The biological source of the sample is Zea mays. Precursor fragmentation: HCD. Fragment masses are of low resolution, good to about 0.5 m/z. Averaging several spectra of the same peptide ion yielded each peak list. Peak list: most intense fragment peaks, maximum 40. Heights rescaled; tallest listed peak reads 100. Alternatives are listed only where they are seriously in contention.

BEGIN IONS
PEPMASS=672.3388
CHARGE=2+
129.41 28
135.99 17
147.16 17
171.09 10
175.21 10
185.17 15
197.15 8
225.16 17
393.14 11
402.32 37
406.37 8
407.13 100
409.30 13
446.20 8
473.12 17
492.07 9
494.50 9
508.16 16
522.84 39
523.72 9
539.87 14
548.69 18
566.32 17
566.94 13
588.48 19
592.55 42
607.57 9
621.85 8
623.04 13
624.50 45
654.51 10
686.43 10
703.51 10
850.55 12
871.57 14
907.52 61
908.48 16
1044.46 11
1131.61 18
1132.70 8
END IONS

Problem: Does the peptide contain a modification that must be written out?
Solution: No, there is none to report.

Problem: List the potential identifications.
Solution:
1) VLSHGFDADLGGR, probability 99%

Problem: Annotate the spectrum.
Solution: y9 (907.52), y10^2 (522.84), y4 (402.32), y6 (588.48), y11 (1131.61), y11^2 (566.32), y9 iso1 (908.48), a2 (185.17), y12^2 (623.04), a4 (409.30), y8 (850.55), y10 (1044.46), y1 (175.21), y7-NH3 (686.43), y7 (703.51), b5 (494.50), y11 iso1 (1132.70)

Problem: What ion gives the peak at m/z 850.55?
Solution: m/z 850.55 represents y8, namely the last 8 residues (FDADLGGR), charge 1+.

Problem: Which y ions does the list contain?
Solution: y1, y4, y6, y7, y8, y9, y10, y11 and y12.

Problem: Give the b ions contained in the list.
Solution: b5.